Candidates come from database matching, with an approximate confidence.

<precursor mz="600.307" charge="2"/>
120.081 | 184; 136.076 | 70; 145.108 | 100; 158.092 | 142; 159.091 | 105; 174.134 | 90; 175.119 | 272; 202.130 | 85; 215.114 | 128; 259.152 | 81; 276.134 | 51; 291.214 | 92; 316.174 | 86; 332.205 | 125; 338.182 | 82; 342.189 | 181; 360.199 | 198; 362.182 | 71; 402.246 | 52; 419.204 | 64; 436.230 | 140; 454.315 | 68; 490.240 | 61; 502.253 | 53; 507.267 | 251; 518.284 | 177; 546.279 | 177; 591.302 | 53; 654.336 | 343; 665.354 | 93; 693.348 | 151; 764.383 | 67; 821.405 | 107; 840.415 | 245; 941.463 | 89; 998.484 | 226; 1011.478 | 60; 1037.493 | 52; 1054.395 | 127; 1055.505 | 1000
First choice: (+144.10)-GGTWFAGFGR [0.99]
PTMs: an iTRAQ 4-plex tag on the N-terminus | Intensity explained: 70% | Bond coverage: 8 of 9 | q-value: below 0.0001 | From protein: NADH dehydrogenase [ubiquinone] flavoprotein 1, mitochondrial (Ndufv1, Q91YT0) | Species: Mus musculus | Precursor neutral mass: 1198.599 Da
Assigned peaks: imm F at 120.081, tag ion at 145.108, y1-NH3 at 158.092, imm W at 159.091, a1 at 174.134, y1 at 175.119, b1 at 202.130, y2-NH3 at 215.114, b2 at 259.152, int FAG at 276.134, a3 at 332.205, b3-H2O at 342.189, b3 at 360.199, y3-NH3 at 362.182, y4-NH3 at 419.204, y4 at 436.230, y5-NH3 at 490.240, y5 at 507.267, a4 at 518.284, b4 at 546.279, prec-H2O 2+ at 591.302, y6 at 654.336, a5 at 665.354, b5 at 693.348, b6 at 764.383, b7 at 821.405, y7 at 840.415, y8 at 941.463, y9 at 998.484

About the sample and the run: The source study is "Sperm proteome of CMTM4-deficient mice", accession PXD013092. The analysed material came from Mus musculus. Sample conditions: material: sperm; itraq mix: Cmtm4 knockout and wild type. The digesting enzyme was trypsin. MS/MS acquired on Q Exactive.